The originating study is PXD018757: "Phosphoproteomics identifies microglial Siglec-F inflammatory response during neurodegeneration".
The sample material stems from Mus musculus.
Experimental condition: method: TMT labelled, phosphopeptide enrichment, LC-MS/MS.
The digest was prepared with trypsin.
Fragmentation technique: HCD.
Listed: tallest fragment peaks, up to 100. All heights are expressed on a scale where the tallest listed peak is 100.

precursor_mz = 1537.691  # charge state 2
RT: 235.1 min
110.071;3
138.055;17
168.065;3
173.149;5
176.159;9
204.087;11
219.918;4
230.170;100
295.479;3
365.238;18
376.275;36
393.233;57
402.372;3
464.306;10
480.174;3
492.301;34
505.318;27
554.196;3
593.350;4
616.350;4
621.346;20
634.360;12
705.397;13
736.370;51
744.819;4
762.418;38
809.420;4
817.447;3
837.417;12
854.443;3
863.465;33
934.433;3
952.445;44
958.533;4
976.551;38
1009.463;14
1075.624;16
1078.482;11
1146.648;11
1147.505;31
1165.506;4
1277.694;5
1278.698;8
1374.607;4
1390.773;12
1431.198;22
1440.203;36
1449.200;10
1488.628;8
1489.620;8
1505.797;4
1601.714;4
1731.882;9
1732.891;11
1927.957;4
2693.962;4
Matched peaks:
| m/z | ion |
|---|---|
| 376.275 | y1 +K(tmt) |
| 505.318 | y2 +E |
| 634.360 | y3 +E |
| 705.397 | y4 +A |
| 762.418 | y5 +G |
| 863.465 | y6 +T |
| 976.551 | y7 +L |
| 1075.624 | y8 +V |
| 1146.648 | y9 +A |
| 1277.694 | y10 +M |
| 1390.773 | y11 +L |
| 1505.797 | y12 +D |
| 393.233 | b1 +(tmt)-Y |
| 492.301 | b2 +V |
| 621.346 | b3 +E |
| 736.370 | b4 +D |
| 837.417 | b5 +T |
| 952.445 | b6 +D |
| 1009.463 | b7 +G |
| 616.350 | y3-H2O |
| 958.533 | y7-H2O |
| 809.420 | y13-NH3++ |
| 934.433 | b6-H2O |
| 1078.482 | b8-H3PO4 |
| 365.238 | a1 |
| 464.306 | a2 |
| 593.350 | a3 |
| 230.170 | intact tag |
Rank 1: (tmt)-YVEDTDGS(ph)S(ph)PEDLMAVLTGAEEK(tmt)
Match probability: 99%
PTMs: a TMT 6/10/11-plex tag on the N-terminus, phosphorylation on S8, phosphorylation on S9 and a TMT 6/10/11-plex tag on K23 | Monoisotopic mass: 3073.3534 Da | Bonds covered: 19 of 22 | Protein: Reticulon-3 (Rtn3, Q9ES97) | Protein's organism: Mus musculus